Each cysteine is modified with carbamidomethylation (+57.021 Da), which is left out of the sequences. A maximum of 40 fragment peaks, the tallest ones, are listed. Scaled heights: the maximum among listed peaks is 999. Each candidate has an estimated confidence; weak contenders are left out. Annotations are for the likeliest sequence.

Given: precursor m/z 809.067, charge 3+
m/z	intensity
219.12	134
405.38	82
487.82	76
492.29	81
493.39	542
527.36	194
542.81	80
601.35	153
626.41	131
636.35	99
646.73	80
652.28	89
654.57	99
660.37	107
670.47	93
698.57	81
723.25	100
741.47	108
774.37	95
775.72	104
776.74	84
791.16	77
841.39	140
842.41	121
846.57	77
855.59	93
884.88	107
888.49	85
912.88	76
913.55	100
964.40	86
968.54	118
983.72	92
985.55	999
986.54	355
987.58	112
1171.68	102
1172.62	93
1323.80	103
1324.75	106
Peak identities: 219.12 is b2, 405.38 is b4, 492.29 is b10^2, 493.39 is y9^2, 527.36 is y5, 542.81 is y10^2, 601.35 is b6, 774.37 is y7, 855.59 is y17-18^2, 888.49 is y8, 912.88 is y18^2, 968.54 is y9-17, 985.55 is y9, 986.54 is y9 iso1, 1171.68 is y11, 1172.62 is y11 iso1
Suggested sequence: SMVSPVPSPTGTISVPNSCPASPR
How sure: probable, 90%
Modifications: only the fixed ones; Monoisotopic mass: 2424.1777 Da; Explained intensity: 58%; Backbone bonds with an ion: 10 of 23; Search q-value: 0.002; Protein match: Forkhead box protein K1 (FOXK1, P85037); Taxon: Homo sapiens; Residues the ladder does not order: S1-M2, V3-S4, P5-V6, P7-T10, G11-I13, S18-C19, P20-R24

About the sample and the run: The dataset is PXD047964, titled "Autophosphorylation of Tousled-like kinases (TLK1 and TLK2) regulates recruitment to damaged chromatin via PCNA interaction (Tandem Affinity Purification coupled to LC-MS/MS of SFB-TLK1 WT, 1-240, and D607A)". Sample from Homo sapiens. The sample: strain: HEK293T; material: cells; treatment: tandem affinity purification with SFB-TLK1 bait; extract: streptavidin and S-protein affinity purified complexes. The peptides result from digestion with trypsin. MS/MS acquired on Orbitrap Fusion Lumos. Fragment tolerance: 0.5 m/z.